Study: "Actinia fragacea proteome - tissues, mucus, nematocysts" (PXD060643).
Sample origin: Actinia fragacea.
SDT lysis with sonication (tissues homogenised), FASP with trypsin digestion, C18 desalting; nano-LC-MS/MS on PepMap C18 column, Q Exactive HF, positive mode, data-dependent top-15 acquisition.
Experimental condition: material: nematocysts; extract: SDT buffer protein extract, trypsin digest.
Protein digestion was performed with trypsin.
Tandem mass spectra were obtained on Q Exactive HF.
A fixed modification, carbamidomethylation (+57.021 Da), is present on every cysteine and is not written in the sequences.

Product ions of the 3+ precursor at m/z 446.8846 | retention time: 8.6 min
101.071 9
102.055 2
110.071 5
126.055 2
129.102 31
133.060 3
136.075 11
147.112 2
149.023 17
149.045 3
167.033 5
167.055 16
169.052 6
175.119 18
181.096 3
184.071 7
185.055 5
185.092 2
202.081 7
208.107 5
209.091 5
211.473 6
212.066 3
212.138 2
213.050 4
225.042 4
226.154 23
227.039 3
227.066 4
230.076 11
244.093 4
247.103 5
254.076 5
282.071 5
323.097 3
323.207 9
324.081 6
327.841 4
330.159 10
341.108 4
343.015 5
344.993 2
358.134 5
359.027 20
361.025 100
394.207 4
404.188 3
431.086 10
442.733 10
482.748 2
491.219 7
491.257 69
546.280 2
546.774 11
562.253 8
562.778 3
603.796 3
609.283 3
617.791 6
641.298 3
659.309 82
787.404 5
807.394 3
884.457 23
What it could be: {"NDQPPKPASNDR": "99%"}
Theoretical neutral mass: 1337.6324 Da | Precursor mass error: -0.3 ppm | Matched intensity: 51% | Backbone bonds with an ion: 9 of 11 | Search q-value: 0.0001 | From protein: Zyxin (LOC116286839, A0A6P8H1K7) | Precursor neutral mass: 1337.632 Da
Marked peaks: 101.071 (immonium Q); 175.119 (y1+); 202.081 (a2+); 212.066 (b2-H2O+); 213.050 (b2-NH3+); 226.154 (internal-PK); 230.076 (b2+); 244.093 (internal-DQ); 323.207 (internal-PPK); 327.841 (y9+++); 330.159 (y6++); 341.108 (b3-NH3+); 358.134 (b3+); 394.207 (y7++); 404.188 (y3+); 442.733 (y8++); 482.748 (y9-NH3++); 491.219 (y4+); 491.257 (y9++); 546.280 (y10-H2O++); 546.774 (y10-NH3++); 562.253 (y5+); 603.796 (y11-H2O++); 641.298 (y6-H2O+); 659.309 (y6+); 787.404 (y7+); 884.457 (y8+)